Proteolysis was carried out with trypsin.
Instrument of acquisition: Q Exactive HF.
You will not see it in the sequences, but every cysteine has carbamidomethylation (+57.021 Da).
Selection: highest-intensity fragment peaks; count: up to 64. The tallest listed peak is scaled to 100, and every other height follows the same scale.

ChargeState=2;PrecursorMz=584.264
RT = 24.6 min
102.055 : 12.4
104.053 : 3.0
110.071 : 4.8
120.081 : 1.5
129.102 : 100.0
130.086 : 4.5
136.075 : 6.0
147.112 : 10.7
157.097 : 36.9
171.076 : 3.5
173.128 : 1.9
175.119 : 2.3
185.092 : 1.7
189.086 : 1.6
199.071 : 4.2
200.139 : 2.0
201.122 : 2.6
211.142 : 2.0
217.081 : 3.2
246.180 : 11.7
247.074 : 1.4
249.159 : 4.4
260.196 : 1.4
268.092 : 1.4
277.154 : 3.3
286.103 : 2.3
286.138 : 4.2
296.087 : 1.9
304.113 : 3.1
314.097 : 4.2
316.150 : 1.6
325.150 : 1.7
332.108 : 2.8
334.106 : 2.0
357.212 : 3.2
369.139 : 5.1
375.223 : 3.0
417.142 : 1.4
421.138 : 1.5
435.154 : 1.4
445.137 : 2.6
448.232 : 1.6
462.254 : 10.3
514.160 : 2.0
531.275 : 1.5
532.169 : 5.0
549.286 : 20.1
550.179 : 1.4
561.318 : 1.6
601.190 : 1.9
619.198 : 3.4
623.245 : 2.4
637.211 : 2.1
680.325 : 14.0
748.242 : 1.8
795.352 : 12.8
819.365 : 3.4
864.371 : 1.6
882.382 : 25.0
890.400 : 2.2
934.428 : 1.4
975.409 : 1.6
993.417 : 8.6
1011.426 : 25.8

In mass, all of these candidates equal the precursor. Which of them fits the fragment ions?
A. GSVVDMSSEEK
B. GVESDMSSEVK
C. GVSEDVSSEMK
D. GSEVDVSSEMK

Option B, GVESDMSSEVK. Matching b and y ions: 1 for A, 11 for B, 5 for C and 3 for D.

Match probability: 99%
Fragment matches:
147.112,y1
246.180,y2
375.223,y3
462.254,y4
549.286,y5
680.325,y6
795.352,y7
882.382,y8
1011.426,y9
157.097,b2
286.138,b3
130.086,y1-NH3
357.212,y3-H2O
531.275,y5-H2O
864.371,y8-H2O
993.417,y9-H2O
129.102,a2
189.086,int ES-CO
199.071,int ES-H2O
217.081,int ES
247.074,int DM
286.103,int SSE-H2O
304.113,int SSE
314.097,int ESD-H2O
316.150,int VES
332.108,int ESD
334.106,int SDM
421.138,int SDMS
435.154,int MSSE
102.055,imm. E
104.053,imm. M